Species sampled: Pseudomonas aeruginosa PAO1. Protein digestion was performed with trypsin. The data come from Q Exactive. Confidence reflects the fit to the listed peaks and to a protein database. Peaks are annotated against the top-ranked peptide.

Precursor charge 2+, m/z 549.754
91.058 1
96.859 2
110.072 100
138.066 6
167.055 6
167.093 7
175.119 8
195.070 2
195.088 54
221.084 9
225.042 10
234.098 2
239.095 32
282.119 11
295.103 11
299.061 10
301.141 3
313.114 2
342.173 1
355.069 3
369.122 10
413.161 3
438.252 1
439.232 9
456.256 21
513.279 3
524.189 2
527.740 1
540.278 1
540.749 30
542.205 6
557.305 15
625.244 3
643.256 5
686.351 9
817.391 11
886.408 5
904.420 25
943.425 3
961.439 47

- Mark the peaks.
  H immonium (110.072) | a2 (167.093) | y1 (175.119) | b2 (195.088) | b3 (282.119) | y3-NH3 (342.173) | b4 (413.161) | y4-H2O (438.252) | y4-NH3 (439.232) | y4 (456.256) | b5-H2O (524.189) | y5-NH3 (540.278) | prec-H2O(2+) (540.749) | b5 (542.205) | y5 (557.305) | b6-H2O (625.244) | b6 (643.256) | y6 (686.351) | y7 (817.391) | y8-H2O (886.408) | y8 (904.420) | y9-H2O (943.425) | y9 (961.439)

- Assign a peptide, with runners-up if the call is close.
  HGSMETPPSR 99%

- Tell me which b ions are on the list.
  b2, b3, b4, b5 and b6.

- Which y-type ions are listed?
  y1, y4, y5, y6, y7, y8 and y9.

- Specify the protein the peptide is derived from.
  Chitin-binding protein CbpD (cbpD, Q9I589), residues 26 to 35.

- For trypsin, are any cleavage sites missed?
  Zero missed sites.